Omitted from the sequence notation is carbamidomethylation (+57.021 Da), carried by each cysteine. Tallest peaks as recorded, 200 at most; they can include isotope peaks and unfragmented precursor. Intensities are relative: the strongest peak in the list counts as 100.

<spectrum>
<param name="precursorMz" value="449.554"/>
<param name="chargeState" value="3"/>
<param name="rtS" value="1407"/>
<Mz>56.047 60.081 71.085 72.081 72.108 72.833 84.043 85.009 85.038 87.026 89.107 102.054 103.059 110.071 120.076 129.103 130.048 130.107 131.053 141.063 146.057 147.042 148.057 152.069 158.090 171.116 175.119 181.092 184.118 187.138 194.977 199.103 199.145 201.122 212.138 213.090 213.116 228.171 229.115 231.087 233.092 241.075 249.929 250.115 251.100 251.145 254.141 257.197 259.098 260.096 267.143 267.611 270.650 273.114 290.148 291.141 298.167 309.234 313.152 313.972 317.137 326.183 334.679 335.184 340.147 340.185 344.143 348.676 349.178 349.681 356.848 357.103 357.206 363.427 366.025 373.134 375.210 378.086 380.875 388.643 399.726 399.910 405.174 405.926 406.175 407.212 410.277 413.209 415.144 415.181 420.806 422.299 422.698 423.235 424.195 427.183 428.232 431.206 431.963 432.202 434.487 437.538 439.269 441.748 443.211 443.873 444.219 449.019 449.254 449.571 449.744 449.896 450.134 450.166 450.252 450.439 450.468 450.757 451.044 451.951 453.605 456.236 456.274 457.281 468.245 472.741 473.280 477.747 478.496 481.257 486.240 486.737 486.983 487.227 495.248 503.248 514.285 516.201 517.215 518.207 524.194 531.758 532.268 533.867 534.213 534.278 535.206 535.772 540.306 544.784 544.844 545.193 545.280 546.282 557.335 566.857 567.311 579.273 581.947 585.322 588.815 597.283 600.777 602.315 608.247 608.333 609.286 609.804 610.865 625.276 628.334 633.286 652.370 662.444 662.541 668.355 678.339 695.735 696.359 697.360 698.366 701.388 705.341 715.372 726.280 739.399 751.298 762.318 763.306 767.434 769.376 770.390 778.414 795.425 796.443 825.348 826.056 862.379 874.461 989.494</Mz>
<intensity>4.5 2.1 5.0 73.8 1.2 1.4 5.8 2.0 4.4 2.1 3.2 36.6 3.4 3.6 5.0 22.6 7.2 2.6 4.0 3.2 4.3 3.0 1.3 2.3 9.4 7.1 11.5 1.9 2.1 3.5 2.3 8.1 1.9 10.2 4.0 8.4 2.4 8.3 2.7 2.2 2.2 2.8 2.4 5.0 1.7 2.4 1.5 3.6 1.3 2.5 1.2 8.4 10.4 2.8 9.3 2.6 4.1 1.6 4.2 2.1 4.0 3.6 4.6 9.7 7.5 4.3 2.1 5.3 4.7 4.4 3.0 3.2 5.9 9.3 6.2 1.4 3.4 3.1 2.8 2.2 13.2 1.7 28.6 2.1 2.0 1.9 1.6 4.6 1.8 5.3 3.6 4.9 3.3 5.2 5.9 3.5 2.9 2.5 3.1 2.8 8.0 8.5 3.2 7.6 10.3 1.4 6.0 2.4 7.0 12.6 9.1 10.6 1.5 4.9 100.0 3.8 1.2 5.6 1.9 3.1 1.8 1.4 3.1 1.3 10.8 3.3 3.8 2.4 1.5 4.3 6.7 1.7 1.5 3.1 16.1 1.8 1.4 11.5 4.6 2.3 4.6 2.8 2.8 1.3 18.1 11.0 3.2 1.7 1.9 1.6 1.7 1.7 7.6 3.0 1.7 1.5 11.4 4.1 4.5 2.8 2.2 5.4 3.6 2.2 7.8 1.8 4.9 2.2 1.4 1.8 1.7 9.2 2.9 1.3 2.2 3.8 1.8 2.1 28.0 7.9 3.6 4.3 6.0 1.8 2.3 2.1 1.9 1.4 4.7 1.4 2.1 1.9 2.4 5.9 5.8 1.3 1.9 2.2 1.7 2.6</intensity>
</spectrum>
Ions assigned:
175.119 → y1 +R
290.148 → y2 +D
405.174 → y3 +D
534.213 → y4 +E
267.611 → y4++
633.286 → y5 +V
762.318 → y6 +E
431.206 → y7++ +V
989.494 → y8 +K
495.248 → y8++
544.784 → y9++ +V
585.322 → b5
158.090 → y1-NH3
273.114 → y2-NH3
516.201 → y4-H2O
259.098 → y4-NH3++
486.240 → y8-H2O++
535.772 → y9-H2O++
340.147 → b3-H2O
468.245 → b4-H2O
567.311 → b5-H2O
696.359 → b6-H2O
348.676 → b6-H2O++
795.425 → b7-H2O
102.054 → a1
443.873 → precursor-NH3+++
228.171 → int VK
344.143 → int VED
72.081 → V immonium
84.043 → E-H2O immonium
349.178 → b6-H2O++ M+1
406.175 → y3 M+1
697.360 → b6-H2O M+1
698.366 → b6-H2O M+2
Suggested sequence: EEVKVEVEDDR, probability 0.99
Modifications: none
Chemical formula: C55H91N15O24
Calculated mass: 1345.6361 Da
Backbone bonds with an ion: 9 of 10
Precursor neutral mass: 1345.640 Da

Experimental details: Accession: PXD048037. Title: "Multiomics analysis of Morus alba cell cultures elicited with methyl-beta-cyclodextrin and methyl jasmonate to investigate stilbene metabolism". The biological source of the sample is Morus alba. Experimental condition: material: suspension culture cells; extract: total protein, phenol extraction, tryptic digest. Peptides were produced with trypsin as the protease. Spectra from 6550 iFunnel Q-TOF LC/MS, fragmentation method CID.